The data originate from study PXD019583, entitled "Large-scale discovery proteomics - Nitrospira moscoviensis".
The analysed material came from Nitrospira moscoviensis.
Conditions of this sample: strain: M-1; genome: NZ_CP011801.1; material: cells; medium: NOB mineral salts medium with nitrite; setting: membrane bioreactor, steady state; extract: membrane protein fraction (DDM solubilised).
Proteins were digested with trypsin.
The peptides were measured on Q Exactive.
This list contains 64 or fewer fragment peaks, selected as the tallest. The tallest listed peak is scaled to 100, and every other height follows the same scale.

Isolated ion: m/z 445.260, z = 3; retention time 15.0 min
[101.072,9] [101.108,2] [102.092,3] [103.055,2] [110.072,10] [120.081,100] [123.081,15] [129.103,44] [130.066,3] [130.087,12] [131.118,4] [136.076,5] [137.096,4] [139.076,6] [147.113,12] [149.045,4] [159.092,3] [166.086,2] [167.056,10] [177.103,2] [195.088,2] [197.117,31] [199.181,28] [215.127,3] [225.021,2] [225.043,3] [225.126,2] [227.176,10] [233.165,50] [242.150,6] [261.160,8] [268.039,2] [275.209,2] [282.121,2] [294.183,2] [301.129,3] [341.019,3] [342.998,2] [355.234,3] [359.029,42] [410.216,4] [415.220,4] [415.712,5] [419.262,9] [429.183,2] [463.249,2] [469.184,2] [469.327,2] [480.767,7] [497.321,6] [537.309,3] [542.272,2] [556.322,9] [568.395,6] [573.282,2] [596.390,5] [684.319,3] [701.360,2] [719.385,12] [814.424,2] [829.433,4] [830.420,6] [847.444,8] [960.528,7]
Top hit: FIILQYHGSKK
Reliability: firm, 99%
Other contenders: none
Modified residues: none; Calculated monoisotopic mass: 1332.7554 Da; Matched intensity: 68%; Bonds covered: 8 of 10; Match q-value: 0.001; Protein: Probable cytosol aminopeptidase (pepA, A0A0K2G6Y2); Neutral mass: 1332.758 Da
What each peak is: 101.072 -> Q immonium | 101.108 -> K immonium | 110.072 -> H immonium | 120.081 -> F immonium | 129.103 -> y_1-H2O | 130.087 -> y_1-NH3 | 136.076 -> Y immonium | 147.113 -> y_1 | 195.088 -> internal HG | 199.181 -> internal II-CO | 227.176 -> internal II | 233.165 -> a_2 | 242.150 -> internal LQ | 261.160 -> b_2 | 275.209 -> y_2 | 282.121 -> internal HGS | 301.129 -> internal YH | 355.234 -> internal ILQ | 410.216 -> internal HGSK | 415.220 -> y_7-H2O(2+) | 415.712 -> y_7-NH3(2+) | 419.262 -> y_4 | 480.767 -> y_8(2+) | 537.309 -> y_9(2+) | 542.272 -> internal LQYH | 556.322 -> y_5 | 719.385 -> y_6 | 829.433 -> y_7-H2O | 830.420 -> y_7-NH3 | 847.444 -> y_7 | 960.528 -> y_8